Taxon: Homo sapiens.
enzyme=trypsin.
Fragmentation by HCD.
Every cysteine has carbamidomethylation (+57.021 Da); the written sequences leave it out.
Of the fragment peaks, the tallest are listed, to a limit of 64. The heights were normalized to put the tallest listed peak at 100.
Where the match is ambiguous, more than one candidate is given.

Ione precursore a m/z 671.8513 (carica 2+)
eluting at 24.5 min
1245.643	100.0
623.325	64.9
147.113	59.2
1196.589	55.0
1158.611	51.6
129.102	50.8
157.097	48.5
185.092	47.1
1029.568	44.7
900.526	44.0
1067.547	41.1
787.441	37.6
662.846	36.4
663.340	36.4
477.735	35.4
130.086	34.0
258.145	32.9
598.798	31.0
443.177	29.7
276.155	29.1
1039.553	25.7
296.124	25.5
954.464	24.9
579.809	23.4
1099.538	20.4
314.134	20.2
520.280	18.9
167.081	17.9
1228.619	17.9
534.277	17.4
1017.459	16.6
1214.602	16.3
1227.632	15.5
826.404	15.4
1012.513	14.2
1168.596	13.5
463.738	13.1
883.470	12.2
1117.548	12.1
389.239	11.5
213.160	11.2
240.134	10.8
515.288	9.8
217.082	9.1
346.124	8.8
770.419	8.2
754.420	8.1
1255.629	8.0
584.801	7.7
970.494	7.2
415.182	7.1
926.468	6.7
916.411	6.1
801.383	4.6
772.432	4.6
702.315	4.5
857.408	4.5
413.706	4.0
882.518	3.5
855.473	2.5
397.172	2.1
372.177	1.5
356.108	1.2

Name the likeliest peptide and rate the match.
PSEELNRQLEK (99%)

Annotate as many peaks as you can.
- 147.11: y1
- 276.16: y2
- 389.24: y3
- 787.44: y6
- 900.53: y7
- 1029.57: y8
- 515.29: y8++
- 1158.61: y9
- 579.81: y9++
- 1245.64: y10
- 623.33: y10++
- 185.09: b2
- 314.13: b3
- 443.18: b4
- 826.40: b7
- 413.71: b7++
- 954.46: b8
- 477.74: b8++
- 1067.55: b9
- 534.28: b9++
- 1196.59: b10
- 598.80: b10++
- 129.10: y1-H2O
- 130.09: y1-NH3
- 258.15: y2-H2O
- 770.42: y6-NH3
- 882.52: y7-H2O
- 1227.63: y10-H2O
- 1228.62: y10-NH3
- 167.08: b2-H2O
- 296.12: b3-H2O
- 157.10: a2
- 415.18: a4
- 926.47: a8
- 1039.55: a9
- 1168.60: a10
- 662.85: precursor-H2O++
- 663.34: precursor-NH3++
- 217.08: int(SE)
- 346.12: int(SEE)
- 372.18: int(EEL)

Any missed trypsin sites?
Missed cleavages: 1; C-terminal to R7.